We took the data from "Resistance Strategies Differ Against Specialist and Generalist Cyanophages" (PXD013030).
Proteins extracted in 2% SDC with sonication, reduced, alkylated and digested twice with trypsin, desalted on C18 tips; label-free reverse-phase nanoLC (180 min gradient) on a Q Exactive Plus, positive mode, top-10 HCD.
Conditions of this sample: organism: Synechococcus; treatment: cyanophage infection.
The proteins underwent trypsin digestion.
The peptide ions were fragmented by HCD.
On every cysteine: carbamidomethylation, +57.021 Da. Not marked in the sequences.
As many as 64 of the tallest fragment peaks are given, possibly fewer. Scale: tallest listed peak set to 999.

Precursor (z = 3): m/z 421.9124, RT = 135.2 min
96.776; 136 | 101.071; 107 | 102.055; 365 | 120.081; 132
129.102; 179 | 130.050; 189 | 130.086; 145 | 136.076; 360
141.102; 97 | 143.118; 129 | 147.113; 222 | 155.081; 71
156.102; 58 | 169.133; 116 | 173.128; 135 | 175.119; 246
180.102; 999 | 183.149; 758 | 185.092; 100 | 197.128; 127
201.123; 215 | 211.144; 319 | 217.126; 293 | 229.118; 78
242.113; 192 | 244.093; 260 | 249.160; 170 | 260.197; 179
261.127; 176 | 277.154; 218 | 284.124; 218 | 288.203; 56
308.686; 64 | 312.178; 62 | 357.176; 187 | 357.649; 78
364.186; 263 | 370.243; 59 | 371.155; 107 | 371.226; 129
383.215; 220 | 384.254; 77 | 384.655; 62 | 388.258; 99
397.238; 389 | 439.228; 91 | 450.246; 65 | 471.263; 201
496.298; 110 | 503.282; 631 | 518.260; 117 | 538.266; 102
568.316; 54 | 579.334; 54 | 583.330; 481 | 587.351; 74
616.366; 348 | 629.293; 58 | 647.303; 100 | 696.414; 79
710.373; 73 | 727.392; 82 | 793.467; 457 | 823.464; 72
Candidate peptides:
1. LM(+15.99)PLPISLAHR - 99%
Formula: C57H98N16O14S | Theoretical neutral mass: 1262.7169 Da | Precursor mass error: -1.2 ppm | Precursor neutral mass: 1262.715 Da | Residues the ladder does not order: L1-M2, P3-L4
Explained peaks: 175.119 y1, 197.128 b2-CH4SO, 261.127 b2, 312.178 y2, 383.215 y3, 397.238 y7^2, 471.263 b4, 496.298 y4, 568.316 b5, 583.330 y5, 696.414 y6, 793.467 y7